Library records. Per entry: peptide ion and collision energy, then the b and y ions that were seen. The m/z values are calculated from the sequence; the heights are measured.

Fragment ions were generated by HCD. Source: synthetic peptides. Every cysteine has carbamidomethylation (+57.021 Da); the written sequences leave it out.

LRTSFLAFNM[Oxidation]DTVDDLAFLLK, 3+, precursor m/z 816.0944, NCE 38
147.113 20% <y1>
260.197 33% <y2>
270.192 5% <b2>
371.240 3% <b3>
373.281 23% <y3>
458.272 7% <b4>
520.349 29% <y4>
591.386 15% <y5>
599.308 4% <b10++>
605.341 31% <b5>
704.471 13% <y6>
718.425 61% <b6>
789.462 100% <b7>
819.497 11% <y7>
934.524 39% <y8>
936.530 42% <b8>
1033.593 18% <y9>
1050.573 30% <b9>
1134.641 12% <y10>
1249.667 13% <y11>

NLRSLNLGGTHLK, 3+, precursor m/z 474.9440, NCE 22
147.113 6% <y1>
228.134 6% <b2>
236.137 1% <b4++>
260.197 5% <y2>
278.166 3% <y5++>
292.679 2% <b5++>
306.677 15% <y6++>
349.701 26% <b6++>
363.219 20% <y7++>
384.235 3% <b3>
397.256 3% <y3>
406.243 17% <b7++>
420.240 9% <y8++>
434.754 5% <b8++>
463.264 8% <b9++>
471.267 5% <b4>
476.782 1% <y9++>
498.303 4% <y4>
520.298 1% <y10++>
555.325 26% <y5>
582.318 10% <b11++>
584.352 16% <b5>
598.349 21% <y11++>
612.346 100% <y6>
638.860 6% <b12++>
654.891 5% <y12++>
698.394 60% <b6>
725.430 15% <y7>
811.478 5% <b7>
839.473 4% <y8>
868.500 1% <b8>

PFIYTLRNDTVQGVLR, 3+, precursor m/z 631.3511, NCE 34
175.119 26% <y1>
245.128 55% <b2>
288.203 4% <y2>
358.213 11% <b3>
444.293 9% <y4>
572.352 12% <y5>
622.324 8% <b5>
635.865 5% <y11++>
686.389 26% <y12++>
767.920 76% <y13++>
824.462 100% <y14++>
897.997 64% <y15++>
1001.537 6% <y9>